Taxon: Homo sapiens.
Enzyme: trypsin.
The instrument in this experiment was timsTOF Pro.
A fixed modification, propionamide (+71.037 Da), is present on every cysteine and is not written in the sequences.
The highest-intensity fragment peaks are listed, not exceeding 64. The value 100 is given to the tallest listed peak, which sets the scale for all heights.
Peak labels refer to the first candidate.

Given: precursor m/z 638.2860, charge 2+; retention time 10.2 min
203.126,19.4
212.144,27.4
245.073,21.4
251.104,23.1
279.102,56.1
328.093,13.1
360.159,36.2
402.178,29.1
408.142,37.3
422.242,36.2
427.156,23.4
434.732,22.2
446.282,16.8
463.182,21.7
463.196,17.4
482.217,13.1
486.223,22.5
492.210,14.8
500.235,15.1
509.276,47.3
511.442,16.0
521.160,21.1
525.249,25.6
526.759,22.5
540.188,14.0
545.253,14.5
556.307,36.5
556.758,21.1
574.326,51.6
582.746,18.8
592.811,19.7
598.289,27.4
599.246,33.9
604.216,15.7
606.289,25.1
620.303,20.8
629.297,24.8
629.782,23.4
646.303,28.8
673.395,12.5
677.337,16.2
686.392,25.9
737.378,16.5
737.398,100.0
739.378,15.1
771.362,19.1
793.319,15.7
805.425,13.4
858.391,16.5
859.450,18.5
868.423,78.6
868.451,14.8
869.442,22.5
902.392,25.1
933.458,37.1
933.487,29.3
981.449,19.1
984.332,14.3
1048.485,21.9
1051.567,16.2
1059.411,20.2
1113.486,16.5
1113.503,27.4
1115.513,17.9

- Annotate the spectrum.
  422.24 y3+ +M[Oxidation]KK, 509.28 y4+ +S, 737.38 y6+ +VE, 868.42 y7+ +M, 556.76 y9++ +DE, 279.10 b2+ +YD, 408.14 b3+ +E, 620.30 y5-H2O+, 521.16 b4-H2O+, 251.10 a2+, 606.29 precursor-CH4SO++, 629.78 precursor-NH3++, 360.16 int. EMV, 492.21 int. ESM[Oxidation]K

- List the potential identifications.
  YDEMVESM[Oxidation]KK, 0.99

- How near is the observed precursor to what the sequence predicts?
  Theoretical m/z = 638.2834, thus error = +4.1 ppm.